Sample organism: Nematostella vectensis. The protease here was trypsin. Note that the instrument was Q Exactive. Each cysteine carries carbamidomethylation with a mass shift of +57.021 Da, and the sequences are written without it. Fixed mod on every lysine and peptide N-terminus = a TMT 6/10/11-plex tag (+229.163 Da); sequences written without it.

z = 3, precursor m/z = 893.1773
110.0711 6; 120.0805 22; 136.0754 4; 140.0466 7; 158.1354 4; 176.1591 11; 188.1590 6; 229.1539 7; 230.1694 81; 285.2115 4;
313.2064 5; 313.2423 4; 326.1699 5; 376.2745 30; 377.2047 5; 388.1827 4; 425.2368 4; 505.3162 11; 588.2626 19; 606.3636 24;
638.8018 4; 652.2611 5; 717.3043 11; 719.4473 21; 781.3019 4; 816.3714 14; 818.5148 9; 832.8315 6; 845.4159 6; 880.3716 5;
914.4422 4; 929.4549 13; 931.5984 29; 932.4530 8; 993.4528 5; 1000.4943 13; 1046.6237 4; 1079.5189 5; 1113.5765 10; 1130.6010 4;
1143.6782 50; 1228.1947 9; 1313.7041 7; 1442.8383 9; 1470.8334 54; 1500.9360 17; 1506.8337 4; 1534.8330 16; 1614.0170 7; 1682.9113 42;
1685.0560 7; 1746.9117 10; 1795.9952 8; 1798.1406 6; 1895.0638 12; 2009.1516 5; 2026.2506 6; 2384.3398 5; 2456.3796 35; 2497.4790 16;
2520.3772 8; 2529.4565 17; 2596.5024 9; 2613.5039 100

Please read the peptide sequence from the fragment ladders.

For precursor m/z 893.1773 and charge 3+: neutral mass 2676.510 Da.

y ions in order from the C-terminus, measured from water plus a proton (19.018):
y1 376.2745: +357.2567 = K(+229.16)
y2 505.3162: +129.0417 = E
y3 606.3636: +101.0474 = T
y4 719.4473: +113.0837 = L/I
y5 818.5148: +99.0675 = V
y6 931.5984: +113.0836 = L/I
y7 1046.6237: +115.0253 = D
y8 1143.6782: +97.0545 = P
y9 1500.9360: +357.2578 = K(+229.16)
y10 1614.0170: +113.0810 = L/I
y11 1685.0560: +71.0390 = A
y12 1798.1406: +113.0846 = L/I
y14 2026.2506: +228.1100 = possibly D + L/I, or E + V, or M + P (order not shown)
From the last y ion up to MH+: 651.27 = a gap (residues unknown)

The b ladder begins at 1.007 (a proton) and is read from the N-terminus:
b1 377.2047: +376.1974 = M(+15.99) with the terminal +229.16
b3 652.2611: +275.0564 = possibly C(+57.02) + D (order not shown)
b4 781.3019: +129.0408 = E
b5 880.3716: +99.0697 = V
b6 993.4528: +113.0812 = L/I
b(n) 1534.8330: +541.3802 = a gap (residues unknown)
b(n) 1746.9117: +212.0787 = possibly D + P (order not shown)

From these steps alone: M[+15.9949]{275.0564}EVLALKPDLVLTEK. Any L could be I.

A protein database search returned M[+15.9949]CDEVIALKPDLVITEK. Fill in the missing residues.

275.0564 = C[+57.0215]D (calculated 275.058)
Whole peptide: calculated 2676.505 Da, measured 2676.510.

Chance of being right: 99%
Ion assignments:
376.27: y1
505.32: y2
606.36: y3
719.45: y4
818.51: y5
931.60: y6
1046.62: y7
1143.68: y8
1500.94: y9
1614.02: y10
1685.06: y11
1798.14: y12
2026.25: y14
377.20: b1
652.26: b3
781.30: b4
880.37: b5
993.45: b6
1534.83: b9
1746.91: b11
588.26: b3-CH4SO
717.30: b4-CH4SO
816.37: b5-CH4SO
929.45: b6-CH4SO
1000.49: b7-CH4SO
1113.58: b8-CH4SO
1470.83: b9-CH4SO
1682.91: b11-CH4SO
1796.00: b12-CH4SO
1895.06: b13-CH4SO
1506.83: a9
326.17: internal PDL
425.24: internal PDLV
230.17: whole tag